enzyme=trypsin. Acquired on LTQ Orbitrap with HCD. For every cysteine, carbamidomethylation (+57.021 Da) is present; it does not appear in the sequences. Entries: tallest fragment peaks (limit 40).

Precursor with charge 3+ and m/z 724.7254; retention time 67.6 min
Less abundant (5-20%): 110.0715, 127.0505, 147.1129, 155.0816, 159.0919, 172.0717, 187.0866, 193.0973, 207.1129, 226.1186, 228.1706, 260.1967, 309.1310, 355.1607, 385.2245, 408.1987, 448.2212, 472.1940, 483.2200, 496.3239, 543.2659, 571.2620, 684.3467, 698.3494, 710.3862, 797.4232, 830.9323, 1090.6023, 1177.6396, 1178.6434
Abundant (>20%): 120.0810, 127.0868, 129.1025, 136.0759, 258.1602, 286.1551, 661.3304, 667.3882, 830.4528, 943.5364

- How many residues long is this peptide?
  19 residues long.

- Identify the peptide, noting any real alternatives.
  VWVKPGAEQSFLYGNHVLK
How sure: 99%

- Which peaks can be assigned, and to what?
    136.0759 imm(Y)
  286.1551 b2
  120.0810 imm(F)
  830.4528 y7
  129.1025 y1-H2O
  258.1602 a2
  667.3882 b6
  127.0868 internal PG-CO
  943.5364 y8
  355.1607 internal PGAE
  483.2200 internal PGAEQ
  159.0919 imm(W)
  1178.6434 y10+i
  408.1987 internal GNHV
  110.0715 imm(H)
  226.1186 internal PGA
  1177.6396 y10
  228.1706 internal VK
  155.0816 internal PG
  1090.6023 y9
  385.2245 b3
  147.1129 y1
  496.3239 y4
  472.1940 internal YGNH
  172.0717 internal GN
  448.2212 internal LYGN
  260.1967 y2
  309.1310 internal GNH

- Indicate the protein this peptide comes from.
  60S ribosome subunit biogenesis protein NIP7 homolog (Nip7, Q9CXK8), residues 97 to 115.

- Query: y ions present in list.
  y1, y2, y4, y7, y8, y9 and y10.

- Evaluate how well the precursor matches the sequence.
  m/z (calc) = 724.7249; error = +0.7 ppm.